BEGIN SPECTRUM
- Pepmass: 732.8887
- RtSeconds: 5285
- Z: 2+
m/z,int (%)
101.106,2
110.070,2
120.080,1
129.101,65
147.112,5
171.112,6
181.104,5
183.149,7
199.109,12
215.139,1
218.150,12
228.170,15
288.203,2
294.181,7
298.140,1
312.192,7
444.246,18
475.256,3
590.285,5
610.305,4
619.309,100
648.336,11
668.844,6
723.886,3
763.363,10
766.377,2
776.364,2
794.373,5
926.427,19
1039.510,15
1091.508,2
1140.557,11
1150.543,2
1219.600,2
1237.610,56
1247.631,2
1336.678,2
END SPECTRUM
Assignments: y1 at 147.112; y2 at 218.150; y4 at 444.246; y6 at 648.336; y7 at 763.363; y8 at 926.427; y9 at 1039.510; y10 at 1140.557; y11 at 1237.610; y11++ at 619.309; y12 at 1336.678; y12++ at 668.844; b2 at 228.170; b11 at 1247.631; y1-H2O at 129.101; y11-H2O at 1219.600; y11-H2O++ at 610.305; a1 at 101.106; prec-H2O++ at 723.886; internal-PT-CO at 171.112; internal-PT at 199.109; internal-TL at 215.139; internal-PTL-H2O at 294.181; internal-PEA at 298.140; internal-PTL at 312.192; internal-PTLY at 475.256; internal-PTLYD at 590.285; imm. F at 120.080
What it could be:
1. KVPTLYDGFPEAK	99%
Chemical formula: C69H105N15O20; Theoretical neutral mass: 1463.7660 Da; Explained intensity: 94%; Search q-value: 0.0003; Protein: glutathione transferase (HPBE_LOCUS10558, A0A183FRS0); Taxon: Heligmosomoides polygyrus; Precursor neutral mass: 1463.763 Da; Order not shown by the fragments: G8-F9, P10-E11

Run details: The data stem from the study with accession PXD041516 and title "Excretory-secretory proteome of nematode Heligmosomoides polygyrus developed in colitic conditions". In terms of species, the sample is from Heligmosomoides polygyrus bakeri. The peptides come from proteins digested with trypsin. Spectra were acquired on LTQ Orbitrap Elite.